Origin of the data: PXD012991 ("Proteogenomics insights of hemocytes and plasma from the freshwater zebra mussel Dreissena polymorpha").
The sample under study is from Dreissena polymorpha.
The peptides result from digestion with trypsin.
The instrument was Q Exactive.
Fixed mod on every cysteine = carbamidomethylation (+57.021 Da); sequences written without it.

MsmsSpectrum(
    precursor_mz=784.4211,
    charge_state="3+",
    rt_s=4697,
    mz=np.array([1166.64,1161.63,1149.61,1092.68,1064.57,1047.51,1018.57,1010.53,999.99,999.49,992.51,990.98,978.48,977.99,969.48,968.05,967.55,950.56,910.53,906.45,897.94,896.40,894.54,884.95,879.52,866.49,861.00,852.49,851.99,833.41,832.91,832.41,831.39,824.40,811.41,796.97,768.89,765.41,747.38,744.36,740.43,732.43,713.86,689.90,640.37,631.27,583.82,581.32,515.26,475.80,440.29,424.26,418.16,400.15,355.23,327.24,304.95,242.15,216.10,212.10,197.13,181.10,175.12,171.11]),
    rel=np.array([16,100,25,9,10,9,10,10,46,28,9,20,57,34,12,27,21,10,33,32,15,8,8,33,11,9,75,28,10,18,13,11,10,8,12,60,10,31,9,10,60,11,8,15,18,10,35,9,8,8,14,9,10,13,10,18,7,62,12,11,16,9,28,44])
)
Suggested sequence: DSNTNVQITVIPWIVRPNER (prob. 0.99)
Monoisotopic mass: 2350.2393 Da | Measured neutral mass: 2350.241 Da
Peak identities:
861.00,y_14++
796.97,y_13++
740.43,y_12++
583.82,y_9++
910.53,y_15++
175.12,y_1
852.49,y_14-NH3++
968.05,y_16++ isotope
1149.61,y_9-NH3
967.55,y_16++
640.37,y_10++
1166.64,y_9
689.90,y_11++
400.15,b_4-H2O
631.27,b_6
418.16,b_4
851.99,y_14-H2O++
866.49,y_7-NH3
515.26,y_4